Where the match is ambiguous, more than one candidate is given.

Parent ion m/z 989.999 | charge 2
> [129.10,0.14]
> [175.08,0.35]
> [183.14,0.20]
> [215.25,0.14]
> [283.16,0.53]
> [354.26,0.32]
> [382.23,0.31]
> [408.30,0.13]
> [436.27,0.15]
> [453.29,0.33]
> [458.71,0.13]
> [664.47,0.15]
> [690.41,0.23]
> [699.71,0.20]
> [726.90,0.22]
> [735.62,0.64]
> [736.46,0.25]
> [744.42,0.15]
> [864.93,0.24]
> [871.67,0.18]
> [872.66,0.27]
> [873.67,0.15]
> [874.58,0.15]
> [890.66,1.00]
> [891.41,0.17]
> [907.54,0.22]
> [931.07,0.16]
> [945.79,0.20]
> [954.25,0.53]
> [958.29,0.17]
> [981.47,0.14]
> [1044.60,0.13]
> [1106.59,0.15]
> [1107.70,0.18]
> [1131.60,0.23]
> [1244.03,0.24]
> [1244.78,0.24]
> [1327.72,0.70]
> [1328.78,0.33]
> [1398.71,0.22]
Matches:
  AQPGQVAPVSHGC(+57.02)PSALFR [98%]
PTMs: carbamidomethylation on C13
Formula: C86H135N27O25S
Share of listed intensity explained: 39%
Bond coverage: 9 of 18
Stretches of unproven order: A1-Q2, P3-G4, Q5-V6, P8-V9, G12-C13, P14-F18
Annotation:
ion	m/z
y(1)	175.08
b(2)-17	183.14
b(4)	354.26
y(12)(2+)	664.47
y(6)	690.41
y(17)(2+)	890.66
y(8)	907.54
y(9)	1044.60
y(10)	1131.60
y(12)	1327.72
y(12) M+1	1328.78
y(13)	1398.71

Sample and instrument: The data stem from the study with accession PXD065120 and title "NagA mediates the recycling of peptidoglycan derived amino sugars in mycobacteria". Derived from Mycolicibacterium smegmatis. Sample conditions: material: whole cells; medium: Middlebrook 7H9; time: mid-exponential phase (OD600 0.8); genotype: wild type. Peptides were produced with trypsin as the protease. The peptides were measured on Orbitrap Fusion. The fragment scans are low resolution (about ±0.5 m/z).